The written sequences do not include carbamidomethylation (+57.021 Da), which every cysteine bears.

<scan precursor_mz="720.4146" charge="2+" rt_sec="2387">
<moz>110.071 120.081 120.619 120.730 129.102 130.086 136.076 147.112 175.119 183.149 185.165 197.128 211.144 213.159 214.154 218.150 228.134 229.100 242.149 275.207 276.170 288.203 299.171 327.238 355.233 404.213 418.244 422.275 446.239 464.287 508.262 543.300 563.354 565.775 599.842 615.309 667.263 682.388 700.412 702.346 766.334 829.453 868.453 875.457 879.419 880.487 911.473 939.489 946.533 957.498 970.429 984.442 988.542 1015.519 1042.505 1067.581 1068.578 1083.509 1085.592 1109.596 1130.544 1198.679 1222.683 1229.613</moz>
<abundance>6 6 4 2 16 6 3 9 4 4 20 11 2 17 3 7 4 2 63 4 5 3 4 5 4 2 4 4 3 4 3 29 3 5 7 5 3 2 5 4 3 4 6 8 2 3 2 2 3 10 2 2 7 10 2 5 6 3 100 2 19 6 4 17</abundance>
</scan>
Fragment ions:
129.10,y1-H2O
130.09,y1-NH3
147.11,y1
183.15,internal LP-CO
211.14,internal LP
214.15,a3
218.15,y2
242.15,b3
327.24,a4
355.23,b4
404.21,y4
543.30,y10++
599.84,y11++
682.39,internal PLSIRD
875.46,y8
988.54,y9
1067.58,y10-H2O
1068.58,y10-H2O M+1
1085.59,y10
1198.68,y11
1222.68,b12
ID: GALLPLSIRDGEAK
Estimated confidence: confident
Alternatives: -
Modifications: none | Formula: C63H110N18O20 | Precursor error: +0.2 ppm | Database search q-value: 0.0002 | From protein: Exocyst complex component 2 (EXOC2, Q96KP1) | Location: 519-532 | Organism: Homo sapiens

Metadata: The sample was obtained from Homo sapiens. Enzyme used for proteolysis: trypsin. Acquisition: HCD on Q Exactive.